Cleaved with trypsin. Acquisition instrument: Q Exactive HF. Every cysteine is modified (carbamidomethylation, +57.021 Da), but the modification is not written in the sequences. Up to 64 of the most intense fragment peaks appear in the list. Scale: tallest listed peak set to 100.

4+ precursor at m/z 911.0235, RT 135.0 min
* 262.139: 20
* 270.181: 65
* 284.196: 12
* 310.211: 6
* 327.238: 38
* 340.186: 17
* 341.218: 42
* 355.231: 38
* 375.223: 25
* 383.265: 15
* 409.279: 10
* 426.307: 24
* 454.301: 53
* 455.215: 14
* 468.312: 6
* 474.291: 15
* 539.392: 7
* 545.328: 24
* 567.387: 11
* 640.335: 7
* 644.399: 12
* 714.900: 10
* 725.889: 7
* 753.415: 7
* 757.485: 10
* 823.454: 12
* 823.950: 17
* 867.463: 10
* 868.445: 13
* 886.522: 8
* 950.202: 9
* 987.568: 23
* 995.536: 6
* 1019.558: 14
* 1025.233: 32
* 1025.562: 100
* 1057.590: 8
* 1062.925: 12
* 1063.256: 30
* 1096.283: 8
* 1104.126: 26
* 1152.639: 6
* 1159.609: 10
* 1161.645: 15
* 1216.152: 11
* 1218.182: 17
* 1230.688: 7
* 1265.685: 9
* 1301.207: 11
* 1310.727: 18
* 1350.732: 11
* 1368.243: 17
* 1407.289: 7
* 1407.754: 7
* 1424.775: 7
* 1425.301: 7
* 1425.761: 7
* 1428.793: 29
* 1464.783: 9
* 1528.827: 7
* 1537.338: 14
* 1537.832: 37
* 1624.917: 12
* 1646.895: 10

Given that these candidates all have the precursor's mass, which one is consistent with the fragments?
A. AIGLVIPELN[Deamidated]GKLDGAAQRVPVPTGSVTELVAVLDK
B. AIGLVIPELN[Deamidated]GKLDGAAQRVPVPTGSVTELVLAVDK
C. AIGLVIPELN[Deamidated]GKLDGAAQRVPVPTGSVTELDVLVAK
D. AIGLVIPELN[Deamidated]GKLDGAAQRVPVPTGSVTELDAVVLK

Candidate A. The number of matched b and y ions is 28 for A, 26 for B, 24 for C and 24 for D.

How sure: probable, 85%
Other contenders: AIGLVIPELNGKLDGAAQRVPVPTGSVTELVAVLDK isolated at M+1, outside chance, 10%
Peak annotations (top candidate):
262.139,y2
270.181,int GLV
284.196,int IGL
310.211,int VIP
327.238,a4
340.186,int IPE
355.231,b4
375.223,y3
383.265,int IGLV
426.307,a5
454.301,b5
455.215,int PELN[Deamidated]
474.291,y4
539.392,a6
545.328,y5
567.387,b6
644.399,y6
714.900,y14^2
757.485,y7
823.454,b25^3
886.522,y8
950.202,y28^3
987.568,y9
1025.562,y30^3
1057.590,b21^2
1063.256,y31^3
1096.283,y32^3
1104.126,y22^2
1152.639,y23-18^2
1161.645,y23^2
1218.182,y24^2
1230.688,y12
1310.727,y26^2
1368.243,y27^2
1424.775,y28^2
1428.793,y14
1528.827,y30-18^2
1537.832,y30^2
1624.917,y16